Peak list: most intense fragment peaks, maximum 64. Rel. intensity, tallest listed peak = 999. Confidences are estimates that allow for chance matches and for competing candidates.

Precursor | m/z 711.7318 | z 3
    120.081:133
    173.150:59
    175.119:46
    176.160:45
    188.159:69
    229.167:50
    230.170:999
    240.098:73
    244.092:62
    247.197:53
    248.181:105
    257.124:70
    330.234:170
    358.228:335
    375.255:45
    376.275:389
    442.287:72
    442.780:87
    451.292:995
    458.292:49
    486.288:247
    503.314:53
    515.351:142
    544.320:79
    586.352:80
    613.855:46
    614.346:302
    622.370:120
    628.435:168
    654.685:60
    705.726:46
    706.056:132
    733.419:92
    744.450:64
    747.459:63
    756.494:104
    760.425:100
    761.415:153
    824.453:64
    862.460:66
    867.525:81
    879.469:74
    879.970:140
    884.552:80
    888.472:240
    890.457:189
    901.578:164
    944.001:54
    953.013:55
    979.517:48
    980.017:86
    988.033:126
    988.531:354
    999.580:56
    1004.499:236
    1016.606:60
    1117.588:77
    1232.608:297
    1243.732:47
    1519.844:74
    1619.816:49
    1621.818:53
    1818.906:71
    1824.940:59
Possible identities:
  [TMT6plex]-QQQFENLDQQLRK[TMT6plex], probability 99%
Chemical formula: C87[13C]8H155N25[15N]2O28; Calculated monoisotopic mass: 2132.1744 Da; Matched intensity: 74%; Backbone bonds with an ion: 9 of 12; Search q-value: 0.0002; Order not fixed by the main ion series: Q9-R12
Fragment annotation:
    120.081:133 imm. F
    173.150:59 unknown
    175.119:46 unknown
    176.160:45 unknown
    188.159:69 unknown
    229.167:50 unknown
    230.170:999 intact tag
    240.098:73 unknown
    244.092:62 int EN
    247.197:53 unknown
    248.181:105 unknown
    257.124:70 int QQ
    330.234:170 a1
    358.228:335 b1
    375.255:45 unknown
    376.275:389 y1
    442.287:72 unknown
    442.780:87 y5-NH3++
    451.292:995 y5++
    458.292:49 a2
    486.288:247 b2
    503.314:53 unknown
    515.351:142 y2-NH3
    544.320:79 unknown
    586.352:80 a3
    613.855:46 y8-NH3++
    614.346:302 b3
    622.370:120 y8++
    628.435:168 y3-NH3
    654.685:60 unknown
    705.726:46 parent-H2O+++
    706.056:132 parent-NH3+++
    733.419:92 a4
    744.450:64 unknown
    747.459:63 unknown
    756.494:104 y4-NH3
    760.425:100 y10++
    761.415:153 b4
    824.453:64 y11++
    862.460:66 a5
    867.525:81 unknown
    879.469:74 unknown
    879.970:140 y12-NH3++
    884.552:80 y5-NH3
    888.472:240 unknown
    890.457:189 b5
    901.578:164 y5
    944.001:54 unknown
    953.013:55 unknown
    979.517:48 unknown
    980.017:86 unknown
    988.033:126 unknown
    988.531:354 unknown
    999.580:56 y6-NH3
    1004.499:236 b6
    1016.606:60 y6
    1117.588:77 b7
    1232.608:297 b8
    1243.732:47 y8
    1519.844:74 y10
    1619.816:49 unknown
    1621.818:53 unknown
    1818.906:71 unknown
    1824.940:59 unknown

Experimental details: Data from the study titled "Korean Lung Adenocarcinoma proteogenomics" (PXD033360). Sample from Homo sapiens. Protease used: trypsin. MS instrument: Q Exactive | fragmentation: HCD.